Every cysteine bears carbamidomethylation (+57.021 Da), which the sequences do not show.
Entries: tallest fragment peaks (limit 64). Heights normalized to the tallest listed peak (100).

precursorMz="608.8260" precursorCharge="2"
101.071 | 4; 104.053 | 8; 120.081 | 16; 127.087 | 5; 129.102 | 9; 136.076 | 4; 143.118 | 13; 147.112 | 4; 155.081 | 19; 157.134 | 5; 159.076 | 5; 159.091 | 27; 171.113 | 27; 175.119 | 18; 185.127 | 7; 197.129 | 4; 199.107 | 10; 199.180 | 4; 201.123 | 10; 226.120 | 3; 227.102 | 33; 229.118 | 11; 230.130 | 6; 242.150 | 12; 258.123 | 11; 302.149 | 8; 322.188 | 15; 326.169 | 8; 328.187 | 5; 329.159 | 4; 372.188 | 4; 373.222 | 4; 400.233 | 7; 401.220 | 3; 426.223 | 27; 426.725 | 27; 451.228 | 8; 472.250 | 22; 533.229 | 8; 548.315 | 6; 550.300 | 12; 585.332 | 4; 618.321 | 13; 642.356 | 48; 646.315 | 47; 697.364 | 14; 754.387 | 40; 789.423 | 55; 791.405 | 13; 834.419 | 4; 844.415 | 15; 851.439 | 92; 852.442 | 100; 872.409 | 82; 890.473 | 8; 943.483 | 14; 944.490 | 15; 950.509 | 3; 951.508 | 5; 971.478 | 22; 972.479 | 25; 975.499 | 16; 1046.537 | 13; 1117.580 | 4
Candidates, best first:
1. VAAWFGLPAER - 0.99
Chemical formula: C58H85N15O14 | Matched intensity: 25% | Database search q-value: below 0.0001 | Neutral mass: 1215.637 Da
Labelled peaks:
101.071 | 4 = ?; 104.053 | 8 = ?; 120.081 | 16 = immonium F; 127.087 | 5 = ?; 129.102 | 9 = ?; 136.076 | 4 = ?; 143.118 | 13 = a2; 147.112 | 4 = ?; 155.081 | 19 = ?; 157.134 | 5 = ?; 159.076 | 5 = ?; 159.091 | 27 = immonium W; 171.113 | 27 = b2; 175.119 | 18 = y1; 185.127 | 7 = ?; 197.129 | 4 = ?; 199.107 | 10 = ?; 199.180 | 4 = ?; 201.123 | 10 = ?; 226.120 | 3 = ?; 227.102 | 33 = ?; 229.118 | 11 = ?; 230.130 | 6 = ?; 242.150 | 12 = b3; 258.123 | 11 = ?; 302.149 | 8 = ?; 322.188 | 15 = ?; 326.169 | 8 = ?; 328.187 | 5 = ?; 329.159 | 4 = internal-AAW; 372.188 | 4 = ?; 373.222 | 4 = ?; 400.233 | 7 = ?; 401.220 | 3 = ?; 426.223 | 27 = ?; 426.725 | 27 = ?; 451.228 | 8 = ?; 472.250 | 22 = y4; 533.229 | 8 = ?; 548.315 | 6 = ?; 550.300 | 12 = ?; 585.332 | 4 = y5; 618.321 | 13 = ?; 642.356 | 48 = y6; 646.315 | 47 = ?; 697.364 | 14 = ?; 754.387 | 40 = ?; 789.423 | 55 = y7; 791.405 | 13 = ?; 834.419 | 4 = ?; 844.415 | 15 = ?; 851.439 | 92 = ?; 852.442 | 100 = ?; 872.409 | 82 = ?; 890.473 | 8 = ?; 943.483 | 14 = ?; 944.490 | 15 = ?; 950.509 | 3 = ?; 951.508 | 5 = ?; 971.478 | 22 = ?; 972.479 | 25 = ?; 975.499 | 16 = y8; 1046.537 | 13 = y9; 1117.580 | 4 = y10
Probably mixed in: SRDSSLPEVPGFVEFR, 3+, precursor 607.97. Ions: y2 322.188, y3 451.228, b5 533.229, y4 550.300, b6 646.315, y5 697.364, y6 754.387, y7 851.439, b8 872.409, y8 950.509, b9 971.478

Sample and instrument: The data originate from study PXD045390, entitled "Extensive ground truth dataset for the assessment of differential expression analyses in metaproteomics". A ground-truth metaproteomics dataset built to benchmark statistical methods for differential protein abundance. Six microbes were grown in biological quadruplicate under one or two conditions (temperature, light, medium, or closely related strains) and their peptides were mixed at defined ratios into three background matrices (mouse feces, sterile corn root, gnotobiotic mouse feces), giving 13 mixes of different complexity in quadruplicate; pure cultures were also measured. Protein cleavage by trypsin. Acquisition: HCD on Orbitrap Exploris 480.